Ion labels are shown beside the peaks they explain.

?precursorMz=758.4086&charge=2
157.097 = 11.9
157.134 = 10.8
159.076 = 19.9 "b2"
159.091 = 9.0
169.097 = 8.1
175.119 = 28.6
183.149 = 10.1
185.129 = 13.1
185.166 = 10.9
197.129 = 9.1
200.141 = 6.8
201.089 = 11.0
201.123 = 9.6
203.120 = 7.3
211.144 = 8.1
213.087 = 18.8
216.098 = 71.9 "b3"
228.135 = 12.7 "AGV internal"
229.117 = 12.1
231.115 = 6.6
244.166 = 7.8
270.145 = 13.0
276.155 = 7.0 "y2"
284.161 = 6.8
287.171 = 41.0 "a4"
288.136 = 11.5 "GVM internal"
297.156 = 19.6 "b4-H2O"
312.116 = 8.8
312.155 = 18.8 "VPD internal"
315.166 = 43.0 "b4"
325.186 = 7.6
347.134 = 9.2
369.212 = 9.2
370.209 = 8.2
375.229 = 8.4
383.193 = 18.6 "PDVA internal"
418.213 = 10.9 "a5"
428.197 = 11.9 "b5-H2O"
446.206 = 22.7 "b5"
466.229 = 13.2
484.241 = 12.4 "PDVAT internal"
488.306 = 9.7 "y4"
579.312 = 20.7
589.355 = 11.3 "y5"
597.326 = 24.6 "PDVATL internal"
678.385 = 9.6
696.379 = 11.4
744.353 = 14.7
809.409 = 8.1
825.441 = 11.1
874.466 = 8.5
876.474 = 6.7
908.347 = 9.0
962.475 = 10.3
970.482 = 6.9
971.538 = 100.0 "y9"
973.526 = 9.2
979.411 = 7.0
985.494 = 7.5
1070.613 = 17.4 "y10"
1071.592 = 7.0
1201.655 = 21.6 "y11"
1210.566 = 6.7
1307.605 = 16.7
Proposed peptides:
1. SAGVMVPDVATLVQ(+0.98)K (prob. 99%)
Mods: deamidation on Q14
Chemical formula: C66H114N16O22S
Theoretical neutral mass: 1514.8014 Da
Mass error: +0.8 ppm
Intensity explained: 53%
Backbone bonds with an ion: 8 of 14
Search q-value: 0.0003
Protein match: Electron transfer flavoprotein subunit beta (etfB, Q1LQF3)
Location: 245-259
Species: Cupriavidus metallidurans
Precursor neutral mass: 1514.803 Da

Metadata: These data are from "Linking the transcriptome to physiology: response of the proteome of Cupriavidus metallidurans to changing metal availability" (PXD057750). The biological material was derived from Cupriavidus metallidurans CH34. Recorded for this sample: medium: Tris-buffered mineral salt medium with sodium gluconate. Protein cleavage by trypsin. Run on Orbitrap Exploris 480, fragmented with HCD.